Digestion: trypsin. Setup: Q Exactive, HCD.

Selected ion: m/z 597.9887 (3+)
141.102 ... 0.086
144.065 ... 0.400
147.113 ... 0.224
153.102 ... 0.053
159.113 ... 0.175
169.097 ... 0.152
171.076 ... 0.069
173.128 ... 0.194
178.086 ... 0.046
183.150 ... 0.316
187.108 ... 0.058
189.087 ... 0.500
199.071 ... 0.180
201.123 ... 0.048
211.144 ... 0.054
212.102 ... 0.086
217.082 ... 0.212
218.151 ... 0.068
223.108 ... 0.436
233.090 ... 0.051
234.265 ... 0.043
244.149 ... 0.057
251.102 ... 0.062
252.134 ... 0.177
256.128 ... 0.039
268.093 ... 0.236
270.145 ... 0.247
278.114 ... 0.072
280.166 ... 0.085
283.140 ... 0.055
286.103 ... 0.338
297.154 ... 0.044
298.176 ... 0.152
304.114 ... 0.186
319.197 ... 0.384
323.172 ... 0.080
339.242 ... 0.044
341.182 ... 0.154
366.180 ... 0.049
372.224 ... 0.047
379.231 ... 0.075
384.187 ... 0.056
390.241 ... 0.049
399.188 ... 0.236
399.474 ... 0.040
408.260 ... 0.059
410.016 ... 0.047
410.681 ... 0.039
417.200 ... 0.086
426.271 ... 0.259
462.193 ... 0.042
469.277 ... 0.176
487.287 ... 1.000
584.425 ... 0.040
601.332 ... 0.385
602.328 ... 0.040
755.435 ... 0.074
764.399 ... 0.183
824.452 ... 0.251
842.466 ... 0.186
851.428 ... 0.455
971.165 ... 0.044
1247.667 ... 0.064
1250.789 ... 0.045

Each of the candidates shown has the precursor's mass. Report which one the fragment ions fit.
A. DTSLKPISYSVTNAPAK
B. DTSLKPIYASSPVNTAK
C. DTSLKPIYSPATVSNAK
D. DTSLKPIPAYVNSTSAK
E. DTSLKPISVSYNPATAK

Result: E, DTSLKPISVSYNPATAK. Matching b and y ions: 9 for A, 8 for B, 7 for C, 7 for D and 15 for E.

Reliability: 0.99
Peak identities: 141.102 (internal-PA-CO) | 147.113 (y1) | 169.097 (internal-PA) | 183.150 (internal-PI-CO) | 187.108 (y4-NH3²⁺) | 189.087 (a2) | 199.071 (b2-H2O) | 201.123 (y2-NH3) | 211.144 (internal-PI) | 212.102 (internal-NP) | 217.082 (b2) | 218.151 (y2) | 223.108 (internal-SY-CO) | 244.149 (y5²⁺) | 251.102 (internal-SY) | 252.134 (internal-PAT-H2O) | 270.145 (internal-PAT) | 278.114 (internal-YN) | 280.166 (internal-PIS-H2O) | 283.140 (internal-NPA) | 286.103 (b3-H2O) | 298.176 (internal-PIS) | 304.114 (b3) | 319.197 (y3) | 339.242 (internal-LKP) | 341.182 (internal-PATA) | 372.224 (y4-H2O) | 384.187 (internal-NPAT) | 390.241 (y4) | 399.188 (b4-H2O) | 417.200 (b4) | 426.271 (internal-SLKP) | 469.277 (y5-H2O) | 487.287 (y5) | 601.332 (y6) | 755.435 (b7) | 764.399 (y7) | 824.452 (b8-H2O) | 842.466 (b8) | 851.428 (y8) | 1247.667 (y12)